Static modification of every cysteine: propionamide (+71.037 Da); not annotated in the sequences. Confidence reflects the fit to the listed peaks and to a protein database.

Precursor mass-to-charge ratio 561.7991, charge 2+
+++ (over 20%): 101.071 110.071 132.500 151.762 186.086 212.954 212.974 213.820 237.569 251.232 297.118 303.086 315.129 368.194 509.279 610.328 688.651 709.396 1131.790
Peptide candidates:
#1 EGQVVTPQHK [very likely, 90%]
Mods: none | Elemental formula: C48H79N15O16 | Mass error: +0.6 ppm | Bond coverage: 4 of 9 | Organism: Bos taurus | Measured neutral mass: 1121.584 Da | Order not fixed by the main ion series: E1-Q3, P7-K10
What each peak is: imm Q at 101.07 | imm H at 110.07 | int. GQ at 186.09 | b3-H2O at 297.12 | b3 at 315.13 | y4 at 509.28 | y5 at 610.33 | y6 at 709.40

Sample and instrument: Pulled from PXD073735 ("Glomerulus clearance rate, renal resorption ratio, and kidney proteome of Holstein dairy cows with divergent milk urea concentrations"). Taxonomy: Bos taurus. Sample conditions: strain: German Holstein; material: kidney cortex and medulla; medium: total mixed ration, 15% crude protein. Peptides were generated by digestion with trypsin. MS instrument: Q Exactive HF.